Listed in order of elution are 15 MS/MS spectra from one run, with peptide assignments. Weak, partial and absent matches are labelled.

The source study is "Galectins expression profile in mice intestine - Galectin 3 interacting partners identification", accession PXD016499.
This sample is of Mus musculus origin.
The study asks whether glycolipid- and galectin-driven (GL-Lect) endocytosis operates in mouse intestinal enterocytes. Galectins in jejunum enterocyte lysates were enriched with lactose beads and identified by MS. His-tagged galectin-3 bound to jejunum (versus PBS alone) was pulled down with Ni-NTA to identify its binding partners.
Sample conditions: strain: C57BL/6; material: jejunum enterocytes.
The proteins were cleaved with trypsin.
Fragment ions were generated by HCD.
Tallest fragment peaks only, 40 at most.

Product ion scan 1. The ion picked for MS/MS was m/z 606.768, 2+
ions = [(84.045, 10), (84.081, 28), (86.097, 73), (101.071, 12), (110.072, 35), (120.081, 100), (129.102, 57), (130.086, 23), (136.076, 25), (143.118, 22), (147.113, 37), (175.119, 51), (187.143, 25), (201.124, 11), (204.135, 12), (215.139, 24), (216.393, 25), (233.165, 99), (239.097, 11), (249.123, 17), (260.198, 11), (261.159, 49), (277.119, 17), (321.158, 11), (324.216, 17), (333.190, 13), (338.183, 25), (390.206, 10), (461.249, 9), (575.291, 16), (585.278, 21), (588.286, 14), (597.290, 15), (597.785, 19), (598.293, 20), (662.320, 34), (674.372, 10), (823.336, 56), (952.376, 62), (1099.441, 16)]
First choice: LFEC(cam)SN(deam)QTGR
Certainty: 0.65
Could also be: n/a
Observed mass: 1211.521 Da
Fragment matches:
mz,ion
84.045,imm E-H2O
86.097,imm L/I
101.071,imm Q
120.081,imm F
175.119,y1
233.165,a2
249.123,internal FE-CO
261.159,b2
277.119,internal FE
333.190,y3
390.206,b3
461.249,y4
823.336,y7
952.376,y8
1099.441,y9

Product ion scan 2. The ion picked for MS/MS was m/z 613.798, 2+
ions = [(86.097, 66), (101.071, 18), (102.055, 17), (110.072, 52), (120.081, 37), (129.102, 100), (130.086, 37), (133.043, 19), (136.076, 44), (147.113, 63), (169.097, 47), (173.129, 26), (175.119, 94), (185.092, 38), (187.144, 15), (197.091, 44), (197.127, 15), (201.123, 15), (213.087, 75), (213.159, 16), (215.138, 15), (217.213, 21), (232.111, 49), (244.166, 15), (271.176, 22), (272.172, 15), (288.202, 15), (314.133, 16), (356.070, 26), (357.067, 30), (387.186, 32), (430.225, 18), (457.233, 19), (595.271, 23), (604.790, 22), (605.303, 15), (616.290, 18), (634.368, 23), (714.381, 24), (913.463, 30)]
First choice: (+26)-ADTPSLGEGPEK
Certainty: 0.35
Could also be: n/a
Observed mass: 1225.581 Da
Fragment matches:
mz,ion
86.097,imm L/I
102.055,imm E
129.102,y1-H2O
130.086,y1-NH3
147.113,y1
185.092,a2
213.087,b2
314.133,b3
387.186,internal SLGE
430.225,y4
457.233,y9++
604.790,parent-H2O++
616.290,y6
913.463,y9

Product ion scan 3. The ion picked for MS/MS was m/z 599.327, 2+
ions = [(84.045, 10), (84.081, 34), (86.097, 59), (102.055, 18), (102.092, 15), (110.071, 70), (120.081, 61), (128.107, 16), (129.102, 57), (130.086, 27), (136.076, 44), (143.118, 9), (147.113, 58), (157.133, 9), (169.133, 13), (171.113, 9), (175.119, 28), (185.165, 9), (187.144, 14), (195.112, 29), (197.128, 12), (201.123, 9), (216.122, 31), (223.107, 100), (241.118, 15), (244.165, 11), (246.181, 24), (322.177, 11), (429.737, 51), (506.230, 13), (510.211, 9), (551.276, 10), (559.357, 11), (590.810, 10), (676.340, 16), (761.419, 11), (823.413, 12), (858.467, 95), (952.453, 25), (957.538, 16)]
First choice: (ac)-TPVPSDIAISR
Certainty: 0.80
Could also be: n/a
Observed mass: 1196.639 Da
Fragment matches:
mz,ion
86.097,imm L/I
175.119,y1
223.107,b2-H2O
241.118,b2
322.177,b3-H2O
429.737,y8++
559.357,y5
590.810,parent-NH3++
761.419,y7
823.413,b8
858.467,y8
957.538,y9

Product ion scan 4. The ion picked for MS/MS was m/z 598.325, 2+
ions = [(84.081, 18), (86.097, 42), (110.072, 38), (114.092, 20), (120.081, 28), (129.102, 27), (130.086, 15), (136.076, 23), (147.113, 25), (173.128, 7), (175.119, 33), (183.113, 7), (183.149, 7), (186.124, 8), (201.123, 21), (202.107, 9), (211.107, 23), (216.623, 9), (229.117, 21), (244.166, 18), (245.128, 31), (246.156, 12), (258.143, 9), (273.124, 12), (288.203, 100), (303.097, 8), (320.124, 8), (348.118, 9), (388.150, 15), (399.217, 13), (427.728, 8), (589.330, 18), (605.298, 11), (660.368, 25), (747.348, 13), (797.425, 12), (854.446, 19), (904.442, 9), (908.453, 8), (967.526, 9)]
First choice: (ac)-VSLGHSVADLR
Certainty: 0.85
Could also be: n/a
Observed mass: 1194.635 Da
Fragment matches:
mz,ion
86.097,imm L/I
110.072,imm H
114.092,a1
175.119,y1
201.123,a2
211.107,b2-H2O
229.117,b2
258.143,internal SLG
288.203,y2
399.217,b4
427.728,y8++
605.298,b6-H2O
660.368,y6
797.425,y7
854.446,y8
908.453,b9
967.526,y9

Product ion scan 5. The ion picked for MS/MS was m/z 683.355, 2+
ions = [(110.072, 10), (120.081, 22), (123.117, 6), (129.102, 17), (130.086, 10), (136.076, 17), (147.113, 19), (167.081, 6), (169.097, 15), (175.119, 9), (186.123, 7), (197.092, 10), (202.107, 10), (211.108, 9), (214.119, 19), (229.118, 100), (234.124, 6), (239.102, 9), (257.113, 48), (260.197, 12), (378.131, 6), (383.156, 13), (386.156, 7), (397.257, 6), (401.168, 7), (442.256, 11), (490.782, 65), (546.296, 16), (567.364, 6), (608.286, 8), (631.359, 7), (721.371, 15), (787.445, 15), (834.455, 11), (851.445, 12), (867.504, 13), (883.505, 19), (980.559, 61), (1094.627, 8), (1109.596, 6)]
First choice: (ac)-DVEPPEHFILK
Certainty: 0.65
Could also be: n/a
Observed mass: 1364.695 Da
Fragment matches:
mz,ion
110.072,imm H
120.081,imm F
129.102,y1-H2O
130.086,y1-NH3
147.113,y1
229.118,a2
239.102,b2-H2O
257.113,b2
260.197,y2
386.156,b3
442.256,y7++
490.782,y8++
546.296,y9-H2O++
608.286,internal PPEHF
721.371,internal PPEHFI
883.505,y7
980.559,y8
1109.596,y9

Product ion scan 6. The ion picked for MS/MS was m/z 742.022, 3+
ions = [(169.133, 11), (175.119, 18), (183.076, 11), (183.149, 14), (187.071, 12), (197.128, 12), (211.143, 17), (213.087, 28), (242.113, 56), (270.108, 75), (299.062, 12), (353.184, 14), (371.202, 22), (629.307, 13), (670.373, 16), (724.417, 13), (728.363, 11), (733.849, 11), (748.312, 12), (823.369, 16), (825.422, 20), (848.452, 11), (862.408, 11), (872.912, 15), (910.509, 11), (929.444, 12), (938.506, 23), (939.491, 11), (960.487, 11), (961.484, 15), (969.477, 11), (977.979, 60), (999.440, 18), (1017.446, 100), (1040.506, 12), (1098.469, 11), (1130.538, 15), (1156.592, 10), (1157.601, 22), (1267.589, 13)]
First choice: (+26)-ENPLVNYTHLPTAMMDHSK
Certainty: 0.85
Could also be: n/a
Observed mass: 2223.044 Da
Fragment matches:
mz,ion
183.149,internal PL-CO
211.143,internal PL
242.113,a2
270.108,b2
371.202,y3
748.312,y6
823.369,y14++
872.912,y15++
929.444,y16++
969.477,y17-NH3++
977.979,y17++
999.440,y9-H2O
1017.446,y9
1130.538,y10
1267.589,y11

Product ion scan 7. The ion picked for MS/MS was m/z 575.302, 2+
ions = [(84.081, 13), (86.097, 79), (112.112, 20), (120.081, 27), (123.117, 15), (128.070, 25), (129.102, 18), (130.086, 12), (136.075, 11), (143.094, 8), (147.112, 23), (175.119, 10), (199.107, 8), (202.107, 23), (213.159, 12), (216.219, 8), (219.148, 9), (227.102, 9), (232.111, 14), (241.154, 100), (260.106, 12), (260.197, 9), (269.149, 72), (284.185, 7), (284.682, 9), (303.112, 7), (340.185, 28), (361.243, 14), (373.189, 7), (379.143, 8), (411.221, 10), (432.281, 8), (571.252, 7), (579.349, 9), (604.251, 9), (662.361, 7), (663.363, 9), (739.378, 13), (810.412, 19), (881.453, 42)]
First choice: (+26)-IEAAC(cam)FATIK
Certainty: 0.85
Could also be: n/a
Observed mass: 1148.589 Da
Fragment matches:
mz,ion
84.081,imm K-NH3
86.097,imm L/I
112.112,a1
120.081,imm F
129.102,y1-H2O
130.086,y1-NH3
147.112,y1
241.154,a2
260.197,y2
269.149,b2
303.112,internal AAC(cam)
340.185,b3
361.243,y3
379.143,internal AC(cam)F
411.221,b4
432.281,y4
571.252,b5
579.349,y5
739.378,y6
810.412,y7
881.453,y8

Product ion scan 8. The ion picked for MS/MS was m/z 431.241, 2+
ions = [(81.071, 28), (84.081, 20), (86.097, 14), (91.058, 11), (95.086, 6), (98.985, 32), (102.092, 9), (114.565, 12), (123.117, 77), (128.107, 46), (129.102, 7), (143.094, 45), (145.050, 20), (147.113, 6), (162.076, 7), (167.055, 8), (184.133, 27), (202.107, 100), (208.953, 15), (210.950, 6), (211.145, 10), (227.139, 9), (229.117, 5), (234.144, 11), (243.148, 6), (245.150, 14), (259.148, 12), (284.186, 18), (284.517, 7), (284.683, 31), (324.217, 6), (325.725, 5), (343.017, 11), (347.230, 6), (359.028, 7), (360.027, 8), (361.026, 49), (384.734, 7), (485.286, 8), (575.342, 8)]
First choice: (ac)-LMVELSK
Certainty: 0.40
Could also be: n/a
Observed mass: 860.467 Da
Fragment matches:
mz,ion
84.081,imm K-NH3
86.097,imm L/I
128.107,a1
129.102,y1-H2O
147.113,y1
234.144,y2
259.148,a2
347.230,y3
575.342,y5

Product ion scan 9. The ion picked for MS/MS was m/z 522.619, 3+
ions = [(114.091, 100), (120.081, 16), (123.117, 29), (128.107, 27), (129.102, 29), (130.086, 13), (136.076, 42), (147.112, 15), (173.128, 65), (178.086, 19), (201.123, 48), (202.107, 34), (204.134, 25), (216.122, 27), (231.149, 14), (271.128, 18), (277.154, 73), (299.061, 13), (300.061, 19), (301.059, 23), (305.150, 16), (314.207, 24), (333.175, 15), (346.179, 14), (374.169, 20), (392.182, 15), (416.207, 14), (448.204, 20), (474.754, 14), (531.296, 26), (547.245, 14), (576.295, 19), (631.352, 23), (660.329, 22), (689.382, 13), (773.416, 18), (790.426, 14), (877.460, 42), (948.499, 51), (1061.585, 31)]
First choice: (ac)-VYSILASTLKDEGK
Certainty: 0.80
Could also be: n/a
Observed mass: 1564.835 Da
Fragment matches:
mz,ion
114.091,a1
129.102,y1-H2O
130.086,y1-NH3
136.076,imm Y
147.112,y1
173.128,internal SI-CO
201.123,internal SI
204.134,y2
277.154,a2
305.150,b2
314.207,internal SIL
333.175,y3
374.169,b3-H2O
392.182,b3
448.204,y4
474.754,y9++
531.296,y10++
576.295,y5
631.352,y12++
689.382,b6
773.416,y7-NH3
790.426,y7
877.460,b8
948.499,y9
1061.585,y10

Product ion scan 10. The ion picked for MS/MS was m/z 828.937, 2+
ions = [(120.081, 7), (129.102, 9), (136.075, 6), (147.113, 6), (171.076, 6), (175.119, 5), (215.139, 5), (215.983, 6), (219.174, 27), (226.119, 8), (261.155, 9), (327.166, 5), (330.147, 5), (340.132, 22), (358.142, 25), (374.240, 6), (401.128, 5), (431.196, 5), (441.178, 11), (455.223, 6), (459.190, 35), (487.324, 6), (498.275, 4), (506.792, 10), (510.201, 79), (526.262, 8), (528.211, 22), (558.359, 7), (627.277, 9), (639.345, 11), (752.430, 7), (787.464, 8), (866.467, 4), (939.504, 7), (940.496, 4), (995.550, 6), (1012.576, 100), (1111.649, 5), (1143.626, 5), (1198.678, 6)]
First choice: C(pyrocam)TLTSVPQTQALLNK
Certainty: 0.70
Could also be: n/a
Observed mass: 1655.859 Da
Fragment matches:
mz,ion
129.102,y1-H2O
147.113,y1
215.139,internal TL
226.119,internal PQ
261.155,y2
327.166,internal PQT
330.147,a3
340.132,b3-H2O
358.142,b3
374.240,y3
431.196,a4
441.178,b4-H2O
455.223,internal PQTQ
459.190,b4
487.324,y4
498.275,y9-NH3++
506.792,y9++
526.262,internal PQTQA
528.211,b5-H2O
558.359,y5
627.277,b6-H2O
639.345,internal PQTQAL
787.464,y7
995.550,y9-NH3
1012.576,y9
1111.649,y10
1198.678,y11

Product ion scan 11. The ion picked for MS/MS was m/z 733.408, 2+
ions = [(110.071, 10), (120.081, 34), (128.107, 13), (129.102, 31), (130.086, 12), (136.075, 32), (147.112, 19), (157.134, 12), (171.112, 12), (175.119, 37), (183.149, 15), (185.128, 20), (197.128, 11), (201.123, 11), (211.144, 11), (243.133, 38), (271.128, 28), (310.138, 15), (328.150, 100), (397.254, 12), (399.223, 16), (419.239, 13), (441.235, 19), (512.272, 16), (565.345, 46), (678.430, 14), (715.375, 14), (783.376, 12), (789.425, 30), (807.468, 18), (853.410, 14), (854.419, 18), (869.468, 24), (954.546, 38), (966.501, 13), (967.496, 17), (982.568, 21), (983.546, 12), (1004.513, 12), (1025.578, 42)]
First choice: (ac)-DLGLAFEIPAHIK
Certainty: 0.75
Could also be: n/a
Observed mass: 1464.801 Da
Fragment matches:
mz,ion
110.071,imm H
120.081,imm F
129.102,y1-H2O
130.086,y1-NH3
147.112,y1
157.134,internal LA-CO
171.112,internal LG
183.149,internal IP-CO
185.128,internal LA
211.144,internal IP
243.133,a2
271.128,b2
310.138,b3-H2O
328.150,b3
397.254,y3
419.239,internal IPAH
441.235,b4
512.272,b5
565.345,y5
678.430,y6
807.468,y7
954.546,y8
1025.578,y9

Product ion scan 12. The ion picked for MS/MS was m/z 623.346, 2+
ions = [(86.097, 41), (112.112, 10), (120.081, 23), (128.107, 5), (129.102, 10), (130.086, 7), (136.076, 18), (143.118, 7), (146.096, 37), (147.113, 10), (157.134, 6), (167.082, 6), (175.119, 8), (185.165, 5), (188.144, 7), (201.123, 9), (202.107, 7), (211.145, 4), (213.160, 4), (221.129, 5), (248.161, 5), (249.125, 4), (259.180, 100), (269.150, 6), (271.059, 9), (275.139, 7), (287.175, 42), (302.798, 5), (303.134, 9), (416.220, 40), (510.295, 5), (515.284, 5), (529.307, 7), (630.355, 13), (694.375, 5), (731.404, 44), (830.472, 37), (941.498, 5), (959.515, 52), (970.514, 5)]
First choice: (+26)-LFEVTTLSGPR
Certainty: 0.70
Could also be: n/a
Observed mass: 1244.677 Da
Fragment matches:
mz,ion
86.097,imm L/I
112.112,a1
120.081,imm F
175.119,y1
201.123,internal VT
259.180,a2
287.175,b2
416.220,b3
515.284,b4
529.307,y5
630.355,y6
731.404,y7
830.472,b7
941.498,y9-H2O
959.515,y9

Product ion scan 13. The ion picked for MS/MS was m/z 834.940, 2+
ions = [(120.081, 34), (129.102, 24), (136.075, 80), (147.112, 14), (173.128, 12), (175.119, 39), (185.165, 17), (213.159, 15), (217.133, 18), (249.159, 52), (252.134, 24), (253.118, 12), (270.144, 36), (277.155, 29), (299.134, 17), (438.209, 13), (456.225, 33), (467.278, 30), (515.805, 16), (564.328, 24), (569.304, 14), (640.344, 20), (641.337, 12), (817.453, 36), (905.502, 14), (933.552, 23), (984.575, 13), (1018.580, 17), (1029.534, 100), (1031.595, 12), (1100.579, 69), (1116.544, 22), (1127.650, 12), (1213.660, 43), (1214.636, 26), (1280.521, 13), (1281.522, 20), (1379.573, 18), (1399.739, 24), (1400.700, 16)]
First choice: (+26)-DKWLAPDGLIFPDR
Certainty: 0.35
Could also be: n/a
Observed mass: 1667.865 Da
Fragment matches:
mz,ion
120.081,imm F
175.119,y1
252.134,b2-H2O
253.118,b2-NH3
270.144,b2
438.209,b3-H2O
456.225,b3
569.304,b4
640.344,b5
817.453,y7
1029.534,y9
1100.579,y10
1213.660,y11
1399.739,y12

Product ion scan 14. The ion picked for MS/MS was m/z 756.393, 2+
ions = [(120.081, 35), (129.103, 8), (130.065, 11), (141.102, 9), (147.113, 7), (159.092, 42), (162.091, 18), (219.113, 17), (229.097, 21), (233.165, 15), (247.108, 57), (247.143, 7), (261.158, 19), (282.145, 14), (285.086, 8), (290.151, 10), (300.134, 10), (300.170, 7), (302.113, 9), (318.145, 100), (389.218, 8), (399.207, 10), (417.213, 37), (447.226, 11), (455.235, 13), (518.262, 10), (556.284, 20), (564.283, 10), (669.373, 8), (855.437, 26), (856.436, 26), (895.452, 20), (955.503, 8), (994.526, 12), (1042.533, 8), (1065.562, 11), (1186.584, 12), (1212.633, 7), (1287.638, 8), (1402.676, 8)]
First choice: (ac)-GSIFAVFDSIQSAK
Certainty: 0.30
Could also be: n/a
Observed mass: 1510.771 Da
Fragment matches:
mz,ion
120.081,imm F
129.103,y1-H2O
147.113,y1
282.145,b3-H2O
447.226,b4
518.262,b5
895.452,y8
994.526,y9
1065.562,y10
1212.633,y11

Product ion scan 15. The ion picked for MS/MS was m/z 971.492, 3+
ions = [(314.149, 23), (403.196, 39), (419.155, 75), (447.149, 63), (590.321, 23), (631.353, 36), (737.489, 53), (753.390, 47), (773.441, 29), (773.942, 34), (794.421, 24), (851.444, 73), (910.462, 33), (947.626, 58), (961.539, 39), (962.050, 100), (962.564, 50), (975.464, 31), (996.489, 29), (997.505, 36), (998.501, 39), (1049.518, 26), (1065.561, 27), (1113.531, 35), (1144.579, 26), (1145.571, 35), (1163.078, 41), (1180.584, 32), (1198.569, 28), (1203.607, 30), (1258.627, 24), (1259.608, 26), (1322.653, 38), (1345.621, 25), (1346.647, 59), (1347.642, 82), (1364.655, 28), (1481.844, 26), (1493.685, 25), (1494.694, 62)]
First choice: IAPSFAVESMEDALKAADTIGYPVM(ox)IR at M+1
Certainty: 0.85
Could also be: n/a
Observed mass: 2911.454 Da (M+1 peak)
Fragment matches:
mz,ion
403.196,internal APSF
447.149,internal MEDA
631.353,y5
773.441,y14-H2O++
773.942,y14-H2O++ 13C
794.421,y6
851.444,y7
996.489,y18-H2O++
1065.561,y9
1113.531,y20++
1163.078,y21++
1180.584,y10
1198.569,y22++
1322.653,y12